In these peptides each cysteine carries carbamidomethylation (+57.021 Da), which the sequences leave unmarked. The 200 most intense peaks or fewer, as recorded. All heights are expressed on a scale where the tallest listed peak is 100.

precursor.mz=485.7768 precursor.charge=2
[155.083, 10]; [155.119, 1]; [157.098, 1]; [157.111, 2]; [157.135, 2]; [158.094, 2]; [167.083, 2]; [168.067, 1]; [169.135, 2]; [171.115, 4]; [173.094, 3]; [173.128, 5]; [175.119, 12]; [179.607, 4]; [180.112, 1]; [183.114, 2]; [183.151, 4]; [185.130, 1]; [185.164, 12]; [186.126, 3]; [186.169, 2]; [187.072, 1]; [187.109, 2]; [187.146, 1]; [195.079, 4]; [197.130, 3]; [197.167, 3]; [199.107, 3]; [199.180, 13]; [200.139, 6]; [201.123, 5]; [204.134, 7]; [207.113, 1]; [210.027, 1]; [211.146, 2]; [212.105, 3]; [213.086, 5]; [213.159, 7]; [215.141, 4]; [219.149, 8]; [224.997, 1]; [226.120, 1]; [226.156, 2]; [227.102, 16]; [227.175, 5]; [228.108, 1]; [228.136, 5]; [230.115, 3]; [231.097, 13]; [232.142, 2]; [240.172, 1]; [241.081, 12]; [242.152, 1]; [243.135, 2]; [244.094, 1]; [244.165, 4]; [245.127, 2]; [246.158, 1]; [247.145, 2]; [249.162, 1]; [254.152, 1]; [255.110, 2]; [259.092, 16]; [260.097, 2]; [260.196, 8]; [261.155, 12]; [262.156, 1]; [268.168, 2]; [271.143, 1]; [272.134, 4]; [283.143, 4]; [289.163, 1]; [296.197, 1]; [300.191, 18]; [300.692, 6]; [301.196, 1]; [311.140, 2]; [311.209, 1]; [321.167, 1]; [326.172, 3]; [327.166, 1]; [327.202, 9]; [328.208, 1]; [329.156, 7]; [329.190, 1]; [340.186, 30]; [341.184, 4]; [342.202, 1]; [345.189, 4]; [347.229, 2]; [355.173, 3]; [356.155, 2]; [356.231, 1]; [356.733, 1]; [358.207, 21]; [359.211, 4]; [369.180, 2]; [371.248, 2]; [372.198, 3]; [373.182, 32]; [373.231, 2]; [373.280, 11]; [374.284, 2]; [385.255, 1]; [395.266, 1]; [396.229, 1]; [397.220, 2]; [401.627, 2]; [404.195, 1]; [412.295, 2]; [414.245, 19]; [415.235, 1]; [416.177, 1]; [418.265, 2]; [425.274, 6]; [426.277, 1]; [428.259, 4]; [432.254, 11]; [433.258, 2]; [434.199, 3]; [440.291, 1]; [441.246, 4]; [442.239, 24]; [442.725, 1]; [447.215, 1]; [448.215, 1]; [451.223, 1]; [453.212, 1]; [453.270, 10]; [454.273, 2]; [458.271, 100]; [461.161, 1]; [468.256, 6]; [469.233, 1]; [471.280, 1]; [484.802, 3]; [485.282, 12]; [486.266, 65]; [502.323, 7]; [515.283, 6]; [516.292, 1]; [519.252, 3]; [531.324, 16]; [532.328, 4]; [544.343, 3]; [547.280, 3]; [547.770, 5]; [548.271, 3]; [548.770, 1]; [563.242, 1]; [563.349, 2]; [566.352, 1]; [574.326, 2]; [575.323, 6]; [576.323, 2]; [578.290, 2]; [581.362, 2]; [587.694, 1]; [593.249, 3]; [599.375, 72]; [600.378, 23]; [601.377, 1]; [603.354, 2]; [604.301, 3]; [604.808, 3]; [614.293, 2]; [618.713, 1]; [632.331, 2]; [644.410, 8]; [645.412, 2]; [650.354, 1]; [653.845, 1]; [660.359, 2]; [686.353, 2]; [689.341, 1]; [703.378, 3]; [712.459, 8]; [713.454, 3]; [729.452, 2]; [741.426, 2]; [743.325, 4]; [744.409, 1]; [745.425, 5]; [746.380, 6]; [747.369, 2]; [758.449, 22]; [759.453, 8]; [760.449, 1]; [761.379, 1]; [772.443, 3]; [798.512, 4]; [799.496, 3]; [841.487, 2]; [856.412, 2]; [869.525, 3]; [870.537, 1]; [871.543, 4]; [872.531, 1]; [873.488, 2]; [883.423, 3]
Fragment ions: [(231.097, "a2"), (241.081, "b2-18"), (259.092, "b2"), (260.097, "b2 iso1"), (260.196, "y2"), (300.191, "y5^2"), (300.692, "y5^2 iso1"), (301.196, "y5^2 iso2"), (340.186, "int(EIP)"), (373.280, "y3"), (374.284, "y3 iso1"), (451.223, "b4-18"), (453.270, "int(IPEL)"), (454.273, "int(IPEL) iso1"), (469.233, "b4"), (502.323, "y4"), (581.362, "y5-18"), (599.375, "y5"), (600.378, "y5 iso1"), (601.377, "y5 iso2"), (712.459, "y6")]
Likeliest peptide: EEIPELLK
Chance of being right: 0.99
Competing matches: none close
Chemical formula: C44H75N9O15; Precursor mass error: +0.8 ppm; Order not shown by the fragments: L7-K8

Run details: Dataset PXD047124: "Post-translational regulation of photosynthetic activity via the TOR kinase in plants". Species sampled: Nicotiana benthamiana. The study asks how TOR kinase regulates the chloroplast ppGpp synthase RSH3. Proteomic runs in Nicotiana benthamiana leaves test proximity labelling of proteins by TurboID-LST8 against a TurboID-YFP control (with or without co-expressed RSH3-GFP, 30 min or 2 h biotin). They also map phosphosites on immunoprecipitated RSH3 N-terminal region-GFP after TOR inhibition with AZD-8055 or a mock control. Conditions of this sample: material: leaf; treatment: biotin labelling; time: 2 h; extract: streptavidin enrichment of biotinylated proteins. Proteolysis was carried out with trypsin. Spectra from Q Exactive, fragmentation method HCD.